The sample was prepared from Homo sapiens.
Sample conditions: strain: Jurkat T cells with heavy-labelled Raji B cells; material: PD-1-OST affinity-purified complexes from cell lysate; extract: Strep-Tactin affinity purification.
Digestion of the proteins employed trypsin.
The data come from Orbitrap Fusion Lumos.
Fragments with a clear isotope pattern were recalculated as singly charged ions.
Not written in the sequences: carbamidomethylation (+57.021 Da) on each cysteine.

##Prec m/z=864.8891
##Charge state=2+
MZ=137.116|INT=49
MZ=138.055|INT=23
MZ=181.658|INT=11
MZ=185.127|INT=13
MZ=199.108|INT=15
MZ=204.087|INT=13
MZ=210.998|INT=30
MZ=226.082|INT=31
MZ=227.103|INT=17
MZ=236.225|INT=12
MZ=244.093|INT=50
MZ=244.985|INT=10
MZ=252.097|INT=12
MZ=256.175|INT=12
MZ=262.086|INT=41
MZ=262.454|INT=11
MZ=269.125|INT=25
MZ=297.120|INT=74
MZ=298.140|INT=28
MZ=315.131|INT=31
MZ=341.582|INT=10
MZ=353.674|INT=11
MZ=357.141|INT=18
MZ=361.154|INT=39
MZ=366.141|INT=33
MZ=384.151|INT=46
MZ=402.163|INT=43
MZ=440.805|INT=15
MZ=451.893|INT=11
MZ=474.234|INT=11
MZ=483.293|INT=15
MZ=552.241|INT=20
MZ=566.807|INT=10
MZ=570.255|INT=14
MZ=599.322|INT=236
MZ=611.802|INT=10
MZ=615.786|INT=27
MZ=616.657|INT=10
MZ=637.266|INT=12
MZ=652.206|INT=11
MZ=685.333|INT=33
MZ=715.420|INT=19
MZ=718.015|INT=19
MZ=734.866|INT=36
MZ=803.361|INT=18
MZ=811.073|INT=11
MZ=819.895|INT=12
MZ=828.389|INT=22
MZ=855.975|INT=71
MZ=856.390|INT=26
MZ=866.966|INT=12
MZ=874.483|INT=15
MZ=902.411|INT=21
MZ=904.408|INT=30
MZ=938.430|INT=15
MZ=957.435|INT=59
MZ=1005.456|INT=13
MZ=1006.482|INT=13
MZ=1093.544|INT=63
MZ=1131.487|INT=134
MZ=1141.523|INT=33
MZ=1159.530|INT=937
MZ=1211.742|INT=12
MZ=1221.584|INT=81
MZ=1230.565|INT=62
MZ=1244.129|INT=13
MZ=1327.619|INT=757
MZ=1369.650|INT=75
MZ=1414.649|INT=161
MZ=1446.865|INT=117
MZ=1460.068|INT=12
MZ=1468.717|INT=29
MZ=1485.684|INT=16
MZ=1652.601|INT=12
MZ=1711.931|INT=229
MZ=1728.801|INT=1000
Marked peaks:
y1 185.13
y4 474.23
y7 803.36
y8 904.41
y9 1005.46
y11 1159.53
y12 1230.57
y12(2+) 615.79
y13 1327.62
y14 1414.65
y15 1485.68
b2 244.09
b3 315.13
b4 402.16
b6 570.26
y11-H2O 1141.52
b2-H2O 226.08
b3-H2O 297.12
b4-H2O 384.15
b6-H2O 552.24
Peptide candidates: {"ENASPAPGTTAEEAMSR[Label:13C(6)15N(4)]": "very strong"}
Modifications: a heavy SILAC label on R17
Formula: C62[13C]6H111N17[15N]4O29S
Calculated mass: 1727.7660 Da
Error: -1.4 ppm
Backbone bonds with an ion: 10 of 16
Protein: Large proline-rich protein BAG6 (BAG6, P46379)
Observed mass: 1727.764 Da